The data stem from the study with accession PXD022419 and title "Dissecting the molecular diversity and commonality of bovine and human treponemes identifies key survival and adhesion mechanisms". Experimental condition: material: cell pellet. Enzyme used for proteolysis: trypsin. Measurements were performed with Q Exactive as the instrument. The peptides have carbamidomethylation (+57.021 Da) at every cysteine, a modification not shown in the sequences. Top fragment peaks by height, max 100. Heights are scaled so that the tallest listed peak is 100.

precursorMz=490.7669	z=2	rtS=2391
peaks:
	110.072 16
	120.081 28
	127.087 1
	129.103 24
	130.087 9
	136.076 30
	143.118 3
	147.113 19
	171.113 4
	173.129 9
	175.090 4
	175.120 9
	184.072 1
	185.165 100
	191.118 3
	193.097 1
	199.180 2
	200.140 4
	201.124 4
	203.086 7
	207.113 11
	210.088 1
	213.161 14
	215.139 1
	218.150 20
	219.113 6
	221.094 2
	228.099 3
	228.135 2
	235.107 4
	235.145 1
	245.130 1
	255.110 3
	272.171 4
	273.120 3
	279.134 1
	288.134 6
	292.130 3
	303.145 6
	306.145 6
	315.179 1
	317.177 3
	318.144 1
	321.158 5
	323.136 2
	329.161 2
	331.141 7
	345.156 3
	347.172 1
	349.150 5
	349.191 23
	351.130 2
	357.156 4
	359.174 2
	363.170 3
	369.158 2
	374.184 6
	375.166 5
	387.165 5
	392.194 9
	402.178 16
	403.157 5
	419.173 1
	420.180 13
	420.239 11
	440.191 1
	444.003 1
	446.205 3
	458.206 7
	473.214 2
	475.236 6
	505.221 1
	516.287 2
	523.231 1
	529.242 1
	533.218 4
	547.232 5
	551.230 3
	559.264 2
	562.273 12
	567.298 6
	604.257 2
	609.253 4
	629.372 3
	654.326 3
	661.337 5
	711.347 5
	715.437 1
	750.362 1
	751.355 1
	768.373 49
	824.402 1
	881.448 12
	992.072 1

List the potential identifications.
VLGGSFAMAK - high

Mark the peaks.
y1 +K 147.113, y2 +A 218.150, y3 +M 349.191, y5 +FA 567.298, y6 +S 654.326, y7 +G 711.347, y8 +G 768.373, y9 +L 881.448, b2 +VL 213.161, y1-H2O 129.103, y1-NH3 130.087, y2-H2O 200.140, y2-NH3 201.124, y7-H2O(2+) 347.172, y8-H2O 750.362, a2 185.165, internal LG-CO 143.118, internal LG 171.113, internal AM-CO 175.090, internal FA-CO 191.118, internal AM 203.086, internal SF-CO 207.113, internal FA 219.113, internal LGG 228.135, internal SF 235.107, internal SFA-H2O 288.134, internal GSF 292.130, internal SFA 306.145, internal GGSF 349.150, internal GSFA 363.170, imm(F) 120.081

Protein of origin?
Diaminopropionate ammonia-lyase (HMPREF9195_01607, A0AA87TG86, Treponema medium), residues 76 to 85.